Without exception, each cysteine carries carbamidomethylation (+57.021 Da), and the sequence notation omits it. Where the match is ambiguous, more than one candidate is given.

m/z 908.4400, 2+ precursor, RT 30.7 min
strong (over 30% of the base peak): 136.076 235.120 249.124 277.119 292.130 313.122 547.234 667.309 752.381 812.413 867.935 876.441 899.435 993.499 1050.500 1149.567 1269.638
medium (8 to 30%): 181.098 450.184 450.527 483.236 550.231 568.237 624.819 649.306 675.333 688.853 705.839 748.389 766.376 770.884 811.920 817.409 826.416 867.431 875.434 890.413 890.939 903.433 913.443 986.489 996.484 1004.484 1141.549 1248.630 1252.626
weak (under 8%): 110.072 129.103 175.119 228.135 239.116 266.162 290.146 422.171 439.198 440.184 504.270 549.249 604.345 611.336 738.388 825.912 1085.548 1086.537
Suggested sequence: EFYQVVHTHKPHFM[+15.9949] (prob. 99%)
Mods: oxidation on M14
Molecular formula: C85H118N22O21S
Theoretical neutral mass: 1814.8563 Da
Precursor error: +5.1 ppm
Share of listed intensity explained: 77%
Bonds covered: 12 of 13
Taxon: Homo sapiens
Precursor neutral mass: 1814.865 Da
Order taken from the database: E1-F2
Fragment matches: 110.072 is H immonium, 136.076 is Y immonium, 228.135 is internal-QV, 235.120 is internal-PH, 239.116 is internal-HT, 249.124 is a2, 266.162 is internal-HK, 277.119 is b2, 292.130 is internal-YQ, 313.122 is y2, 422.171 is b3-H2O, 439.198 is internal-FYQ, 440.184 is b3, 450.184 is y3, 483.236 is y4-CH4SO, 504.270 is internal-HTHK, 547.234 is y4, 550.231 is b4-H2O, 568.237 is b4, 624.819 is y10^2, 649.306 is b5-H2O, 667.309 is b5, 675.333 is y5, 688.853 is y11^2, 738.388 is a6, 748.389 is y6-CH4SO, 752.381 is b12^2, 766.376 is b6, 817.409 is b13-NH3^2, 825.912 is b13^2, 826.416 is b13^2 iso1, 876.441 is prec-CH4SO^2, 899.435 is prec-H2O^2, 903.433 is b7, 913.443 is y7, 986.489 is b8-H2O, 1004.484 is b8, 1050.500 is y8, 1141.549 is b9, 1149.567 is y9, 1248.630 is y10, 1252.626 is b10-NH3, 1269.638 is b10

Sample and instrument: Origin (species): Homo sapiens. Fragmentation was done with HCD.